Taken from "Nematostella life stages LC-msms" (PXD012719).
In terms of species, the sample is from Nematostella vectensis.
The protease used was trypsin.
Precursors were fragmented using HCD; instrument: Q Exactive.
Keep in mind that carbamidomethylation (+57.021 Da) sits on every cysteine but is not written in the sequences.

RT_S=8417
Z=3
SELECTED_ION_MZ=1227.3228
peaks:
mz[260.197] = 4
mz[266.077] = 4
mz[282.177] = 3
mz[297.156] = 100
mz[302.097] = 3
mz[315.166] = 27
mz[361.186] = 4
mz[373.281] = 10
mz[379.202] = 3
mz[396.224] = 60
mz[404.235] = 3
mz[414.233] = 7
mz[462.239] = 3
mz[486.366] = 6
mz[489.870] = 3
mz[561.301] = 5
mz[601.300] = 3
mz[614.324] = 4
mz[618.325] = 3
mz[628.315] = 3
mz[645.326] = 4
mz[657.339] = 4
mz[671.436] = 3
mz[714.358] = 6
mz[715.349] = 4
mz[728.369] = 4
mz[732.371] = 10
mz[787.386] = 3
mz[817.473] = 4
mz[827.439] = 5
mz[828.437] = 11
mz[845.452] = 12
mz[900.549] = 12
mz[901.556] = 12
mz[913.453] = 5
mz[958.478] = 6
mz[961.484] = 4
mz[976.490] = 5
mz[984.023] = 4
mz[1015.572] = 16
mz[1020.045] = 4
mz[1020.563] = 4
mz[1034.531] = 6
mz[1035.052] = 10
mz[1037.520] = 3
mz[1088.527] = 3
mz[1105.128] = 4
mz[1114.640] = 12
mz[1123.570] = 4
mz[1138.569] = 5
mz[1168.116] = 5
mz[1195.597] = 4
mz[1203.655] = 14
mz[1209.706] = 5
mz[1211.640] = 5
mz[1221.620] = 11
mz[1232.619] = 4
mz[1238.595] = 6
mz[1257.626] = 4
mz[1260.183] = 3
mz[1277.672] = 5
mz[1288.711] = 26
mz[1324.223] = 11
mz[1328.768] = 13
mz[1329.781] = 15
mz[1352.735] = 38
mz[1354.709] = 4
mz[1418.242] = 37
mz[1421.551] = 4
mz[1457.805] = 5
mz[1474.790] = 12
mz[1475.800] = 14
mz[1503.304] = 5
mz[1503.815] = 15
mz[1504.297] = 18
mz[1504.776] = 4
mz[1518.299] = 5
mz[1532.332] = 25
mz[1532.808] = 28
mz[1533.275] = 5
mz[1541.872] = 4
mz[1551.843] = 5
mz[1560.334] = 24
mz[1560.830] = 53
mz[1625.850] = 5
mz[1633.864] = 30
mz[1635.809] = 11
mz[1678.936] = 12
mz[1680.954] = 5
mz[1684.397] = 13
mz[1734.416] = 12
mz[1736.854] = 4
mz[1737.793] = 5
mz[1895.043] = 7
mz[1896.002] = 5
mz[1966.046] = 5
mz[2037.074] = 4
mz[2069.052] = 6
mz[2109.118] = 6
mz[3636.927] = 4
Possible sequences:
1) NVTVFGGGLMGAGIAQVAAATDHNVTIVDQTNAILIK (prob. 0.99)
Matched intensity: 69%; Protein: 3-hydroxyacyl-CoA dehydrogenase (NEMVEDRAFT_v1g200530, A7RQC1); Measured neutral mass: 3678.947 Da; Order not shown by the fragments: N1-T3, Q16-A18, T21-D22, N24-V25, T26-I27, Q30-T31, N32-A33, I36-K37
Fragment ions: 260.197 is y2+; 297.156 is b3-H2O+; 315.166 is b3+; 361.186 is int(VFGG); 373.281 is y3+; 396.224 is b4-H2O+; 414.233 is b4+; 486.366 is y4+; 561.301 is b5+; 601.300 is b6-NH3+; 618.325 is b6+; 657.339 is b7-H2O+; 671.436 is y6+; 714.358 is b8-H2O+; 715.349 is b8-NH3+; 732.371 is b8+; 827.439 is b9-H2O+; 828.437 is b9-NH3+; 845.452 is b9+; 900.549 is y8+; 901.556 is y8+ iso1; 958.478 is b10-H2O+; 976.490 is b10+; 1015.572 is y9+; 1114.640 is y10+; 1168.116 is y22++; 1203.655 is y23++; 1209.706 is y11-H2O+; 1257.626 is b14-NH3+; 1260.183 is y24++; 1288.711 is y25++; 1324.223 is y26++; 1328.768 is y12+; 1329.781 is y12+ iso1; 1352.735 is y27++; 1418.242 is y28++; 1474.790 is y29++; 1503.304 is y30++; 1503.815 is y30++ iso1; 1541.872 is y14+; 1551.843 is y32-NH3++; 1560.334 is y32++; 1560.830 is y32++ iso1; 1625.850 is b18-H2O+; 1633.864 is y33++; 1678.936 is y15+; 1895.043 is y17+; 1966.046 is y18+; 2037.074 is y19+